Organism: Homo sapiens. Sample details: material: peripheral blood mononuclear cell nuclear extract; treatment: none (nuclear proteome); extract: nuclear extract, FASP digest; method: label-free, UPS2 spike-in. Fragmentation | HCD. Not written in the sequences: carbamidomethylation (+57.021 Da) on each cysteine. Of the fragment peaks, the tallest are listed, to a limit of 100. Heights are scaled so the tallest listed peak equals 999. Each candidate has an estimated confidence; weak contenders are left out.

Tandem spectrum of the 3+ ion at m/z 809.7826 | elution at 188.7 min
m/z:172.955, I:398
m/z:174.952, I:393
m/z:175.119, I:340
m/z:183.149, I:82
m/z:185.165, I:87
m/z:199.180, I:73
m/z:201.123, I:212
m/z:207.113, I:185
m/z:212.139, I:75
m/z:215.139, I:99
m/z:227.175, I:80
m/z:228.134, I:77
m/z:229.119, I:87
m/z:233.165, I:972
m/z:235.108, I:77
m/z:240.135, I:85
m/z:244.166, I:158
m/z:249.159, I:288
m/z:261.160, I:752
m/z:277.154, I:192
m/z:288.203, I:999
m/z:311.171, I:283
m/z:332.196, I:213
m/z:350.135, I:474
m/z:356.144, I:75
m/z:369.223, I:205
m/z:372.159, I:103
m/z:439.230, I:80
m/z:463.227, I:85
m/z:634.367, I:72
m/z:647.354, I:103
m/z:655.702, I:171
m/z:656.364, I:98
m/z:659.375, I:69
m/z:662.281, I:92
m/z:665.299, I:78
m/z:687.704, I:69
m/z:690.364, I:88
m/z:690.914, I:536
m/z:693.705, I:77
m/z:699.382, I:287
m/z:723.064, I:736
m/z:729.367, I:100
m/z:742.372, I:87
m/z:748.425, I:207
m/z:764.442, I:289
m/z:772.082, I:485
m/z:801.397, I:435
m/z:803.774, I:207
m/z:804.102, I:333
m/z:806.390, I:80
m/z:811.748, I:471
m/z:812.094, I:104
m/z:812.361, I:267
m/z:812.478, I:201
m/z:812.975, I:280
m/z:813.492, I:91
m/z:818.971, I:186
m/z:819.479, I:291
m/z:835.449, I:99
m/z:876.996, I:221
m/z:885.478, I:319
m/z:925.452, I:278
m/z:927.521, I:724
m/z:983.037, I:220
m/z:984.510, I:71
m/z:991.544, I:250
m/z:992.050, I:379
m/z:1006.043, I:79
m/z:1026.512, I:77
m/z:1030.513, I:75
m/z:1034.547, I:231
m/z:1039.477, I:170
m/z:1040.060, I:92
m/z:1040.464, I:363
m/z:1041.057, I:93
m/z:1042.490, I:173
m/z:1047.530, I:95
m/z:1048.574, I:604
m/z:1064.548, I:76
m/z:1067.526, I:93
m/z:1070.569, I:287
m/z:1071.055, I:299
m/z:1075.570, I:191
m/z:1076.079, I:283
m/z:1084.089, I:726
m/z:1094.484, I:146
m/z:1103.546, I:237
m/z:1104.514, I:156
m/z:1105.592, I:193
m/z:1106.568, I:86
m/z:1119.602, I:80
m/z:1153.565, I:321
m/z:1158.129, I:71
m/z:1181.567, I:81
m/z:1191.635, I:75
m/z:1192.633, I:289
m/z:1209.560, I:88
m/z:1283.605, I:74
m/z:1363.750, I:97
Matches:
#1 LFANQTEKDILLRPELEELR: 99%
PTMs: none | Calculated monoisotopic mass: 2426.3169 Da | Precursor error: +3.7 ppm | Matched intensity: 49% | Protein match: NADH-cytochrome b5 reductase 3 (CYB5R3, P00387) | Organism: Homo sapiens | Observed mass: 2426.326 Da
Assignments:
- y2, 288.203
- a2, 233.165
- b2, 261.160
- y18(3+), 723.064
- y18(2+), 1084.089
- y15(2+), 927.521
- y17(2+), 1048.574
- y11(2+), 690.914
- y19(3+), 772.082
- y16(2+) 13C, 992.050
- y1, 175.119
- precursor-NH3(3+), 804.102
- y7, 885.478
- b18(2+), 1070.569
- y17(3+), 699.382
- y18-NH3(2+) 13C, 1076.079
- y13(2+) 13C, 812.975
- y16(2+), 991.544
- y14(2+), 876.996
- y16-NH3(2+), 983.037
- b3, 332.196
- y12(2+), 748.425
- precursor-H2O(3+), 803.774
- y13(2+), 812.478
- y18-NH3(2+), 1075.570
- y17-NH3(2+), 1040.060
- b17(2+), 1006.043
- y10(2+), 634.367
- y5, 659.375